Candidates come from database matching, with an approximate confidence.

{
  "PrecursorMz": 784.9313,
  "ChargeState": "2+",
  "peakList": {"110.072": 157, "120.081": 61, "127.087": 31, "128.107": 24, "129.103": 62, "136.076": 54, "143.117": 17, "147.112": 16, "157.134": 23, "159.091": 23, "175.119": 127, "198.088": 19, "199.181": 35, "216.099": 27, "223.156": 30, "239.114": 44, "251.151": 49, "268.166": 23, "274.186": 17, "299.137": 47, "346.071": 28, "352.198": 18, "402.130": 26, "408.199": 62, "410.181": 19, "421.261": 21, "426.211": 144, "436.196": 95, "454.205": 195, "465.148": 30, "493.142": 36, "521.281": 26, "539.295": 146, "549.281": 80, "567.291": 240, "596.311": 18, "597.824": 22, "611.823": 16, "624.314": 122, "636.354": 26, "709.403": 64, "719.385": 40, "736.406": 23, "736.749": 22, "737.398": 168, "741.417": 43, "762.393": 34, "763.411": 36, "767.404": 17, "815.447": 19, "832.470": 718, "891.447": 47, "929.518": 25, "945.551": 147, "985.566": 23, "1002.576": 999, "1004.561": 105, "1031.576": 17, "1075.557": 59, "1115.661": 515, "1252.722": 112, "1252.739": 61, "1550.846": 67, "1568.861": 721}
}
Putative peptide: GGTTHLGLPVFNTVR
Probability correct: 99%
Modified residues: none; Formula: C70H113N21O20; Calculated mass: 1567.8471 Da; Precursor error: +0.6 ppm; Share of listed intensity explained: 82%; Backbone bonds with an ion: 10 of 14; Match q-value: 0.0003; Precursor neutral mass: 1567.848 Da; Stretches of unproven order: G1-T3, P9-V10, F11-N12
Assignments: imm(H) 110.07 | imm(F) 120.08 | y1 175.12 | b3-H2O 198.09 | b3 216.10 | HL-CO internal 223.16 | TH internal 239.11 | HL internal 251.15 | GLP internal 268.17 | y2 274.19 | b4-H2O 299.14 | THL internal 352.20 | a5 426.21 | b5-H2O 436.20 | b5 454.21 | a6 539.30 | b6-H2O 549.28 | b6 567.29 | b12++ 597.82 | b7 624.31 | y5 636.35 | a8 709.40 | b8-H2O 719.39 | b8 737.40 | y7-NH3 815.45 | y7 832.47 | y8 945.55 | y9 1002.58 | y10 1115.66 | y11 1252.72 | parent 1568.86

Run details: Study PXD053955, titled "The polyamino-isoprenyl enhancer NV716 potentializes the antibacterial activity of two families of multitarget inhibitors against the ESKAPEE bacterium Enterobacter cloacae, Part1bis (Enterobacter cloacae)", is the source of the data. Organism of origin: Enterobacter cloacae. Conditions of this sample: strain: ATCC 23355; material: cell lysate; extract: streptavidin enrichment of click-labelled proteins. Protease used: trypsin. The data come from Q Exactive Plus. Charge deconvolution was applied to those fragments whose charge was readable.